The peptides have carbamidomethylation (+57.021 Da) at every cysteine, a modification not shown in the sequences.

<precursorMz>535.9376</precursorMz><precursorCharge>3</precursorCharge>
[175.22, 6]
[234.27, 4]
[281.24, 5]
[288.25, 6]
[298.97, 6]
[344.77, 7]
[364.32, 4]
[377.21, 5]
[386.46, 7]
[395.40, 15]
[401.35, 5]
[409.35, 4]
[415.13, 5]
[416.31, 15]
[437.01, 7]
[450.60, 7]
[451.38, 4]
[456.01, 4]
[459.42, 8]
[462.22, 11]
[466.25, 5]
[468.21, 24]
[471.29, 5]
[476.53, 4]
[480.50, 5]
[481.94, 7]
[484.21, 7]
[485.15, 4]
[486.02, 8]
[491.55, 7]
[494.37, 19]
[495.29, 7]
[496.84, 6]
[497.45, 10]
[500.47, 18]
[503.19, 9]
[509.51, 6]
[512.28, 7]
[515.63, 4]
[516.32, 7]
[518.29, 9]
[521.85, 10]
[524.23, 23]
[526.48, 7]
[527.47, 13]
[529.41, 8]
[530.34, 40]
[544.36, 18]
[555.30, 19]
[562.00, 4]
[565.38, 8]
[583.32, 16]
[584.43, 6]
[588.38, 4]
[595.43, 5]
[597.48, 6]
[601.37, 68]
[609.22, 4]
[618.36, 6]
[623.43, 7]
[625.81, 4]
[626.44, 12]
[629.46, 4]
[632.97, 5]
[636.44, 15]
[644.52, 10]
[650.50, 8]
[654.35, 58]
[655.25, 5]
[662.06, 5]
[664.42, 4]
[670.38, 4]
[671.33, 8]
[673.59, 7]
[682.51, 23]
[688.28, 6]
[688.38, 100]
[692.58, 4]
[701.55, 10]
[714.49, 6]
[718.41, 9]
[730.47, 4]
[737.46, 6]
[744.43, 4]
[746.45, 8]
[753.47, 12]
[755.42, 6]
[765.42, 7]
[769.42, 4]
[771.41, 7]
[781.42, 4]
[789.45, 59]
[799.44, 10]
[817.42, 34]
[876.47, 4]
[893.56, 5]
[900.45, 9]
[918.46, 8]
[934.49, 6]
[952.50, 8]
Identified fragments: y1 = 175.22, y2 = 288.25, y3 = 416.31, y4 = 544.36, y5 = 601.37, y6 = 688.38, y7 = 789.45, y7^2 = 395.40, y8 = 952.50, b6 = 583.32, b7 = 654.35, b8 = 817.42, b9 = 918.46, y6-H2O = 670.38, y13-H2O^2 = 701.55, b6-H2O = 565.38, b8-H2O = 799.44, b9-H2O = 900.45, a6 = 555.30, b10-H2O^2 or b5-H2O = 494.37, b10^2 or y14^3 = 503.19, precursor-H2O^3 = 530.34, b7 M+1 = 655.25
First choice: VSHSTAAYTSGQQLR, confident, 99%
Modified residues: none
Backbone bonds with an ion: 9 of 14
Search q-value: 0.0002
Measured neutral mass: 1604.791 Da
Residues whose order the peaks leave open: V1-A6

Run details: Sample conditions: run type: fraction series; organism: Candidatus Nanohaloarchaeum antarcticus with Halorubrum lacusprofundi (enrichment co-culture); material: cells (whole cell protein extract); extract: SDS-PAGE gel slice, in-gel trypsin digest; fraction: gel slice 52-95 kDa. The sample was digested using trypsin. Spectra from Orbitrap Fusion Lumos. Fragment masses are of low resolution, good to about 0.5 m/z.